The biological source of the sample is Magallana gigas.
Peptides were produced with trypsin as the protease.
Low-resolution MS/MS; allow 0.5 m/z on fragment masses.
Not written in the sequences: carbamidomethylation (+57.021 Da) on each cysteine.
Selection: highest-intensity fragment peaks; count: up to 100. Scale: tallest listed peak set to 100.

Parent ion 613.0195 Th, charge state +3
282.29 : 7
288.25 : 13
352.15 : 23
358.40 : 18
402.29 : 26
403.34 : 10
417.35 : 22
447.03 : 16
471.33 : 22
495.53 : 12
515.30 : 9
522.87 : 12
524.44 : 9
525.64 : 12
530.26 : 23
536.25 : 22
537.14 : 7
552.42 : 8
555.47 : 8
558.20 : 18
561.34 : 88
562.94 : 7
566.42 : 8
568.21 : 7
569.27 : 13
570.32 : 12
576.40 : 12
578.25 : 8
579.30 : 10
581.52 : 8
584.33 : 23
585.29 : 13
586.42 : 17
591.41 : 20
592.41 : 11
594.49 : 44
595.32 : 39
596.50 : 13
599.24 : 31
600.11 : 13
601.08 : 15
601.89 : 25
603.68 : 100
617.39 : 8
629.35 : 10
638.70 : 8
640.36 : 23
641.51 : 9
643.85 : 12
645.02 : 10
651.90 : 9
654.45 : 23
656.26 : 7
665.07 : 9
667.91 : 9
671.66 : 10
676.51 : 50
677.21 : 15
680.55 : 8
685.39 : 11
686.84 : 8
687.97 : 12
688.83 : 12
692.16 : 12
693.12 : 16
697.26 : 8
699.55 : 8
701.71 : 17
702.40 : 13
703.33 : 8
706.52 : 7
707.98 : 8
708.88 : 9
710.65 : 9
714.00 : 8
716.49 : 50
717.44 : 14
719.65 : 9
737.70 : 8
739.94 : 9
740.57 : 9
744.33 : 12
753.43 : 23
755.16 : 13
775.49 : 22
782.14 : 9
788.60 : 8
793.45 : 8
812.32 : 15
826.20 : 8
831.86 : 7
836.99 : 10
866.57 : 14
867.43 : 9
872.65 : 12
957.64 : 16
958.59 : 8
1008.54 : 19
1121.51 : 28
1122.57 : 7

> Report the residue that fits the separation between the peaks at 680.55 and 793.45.
Peak-to-peak difference 112.90; matches leucine or isoleucine (L/I), residue mass 113.08.

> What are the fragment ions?
288.25: y2 +LR, 417.35: y3 +E, 530.26: y4 +L, 617.39: y5 +S, 716.49: y6 +V, 522.87: y9²⁺ +TNL, 579.30: y10²⁺ +L, 707.98: y13²⁺ +IGS, 536.25: b5, 680.55: b7 +GS, 793.45: b8 +L, 1008.54: b10 +TN, 1121.51: b11 +L, 561.34: b11²⁺, 654.45: b13²⁺ +VS, 831.86: b16²⁺ +LEL, 552.42: b11-H2O²⁺, 775.49: b15²⁺ or b8-H2O, 537.14: b5+i, 717.44: y6+i, 1122.57: b11+i

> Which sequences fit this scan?
1. LPPDIGSLTNLVSLELR (very high, 99%)

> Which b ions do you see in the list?
b5, b7, b8, b10, b11, b13 and b16.

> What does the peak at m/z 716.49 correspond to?
The peak at m/z 716.49 is assigned to y6, which represents the last 6 residues (VSLELR), charge 1+.

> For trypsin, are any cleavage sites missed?
No missed cleavages.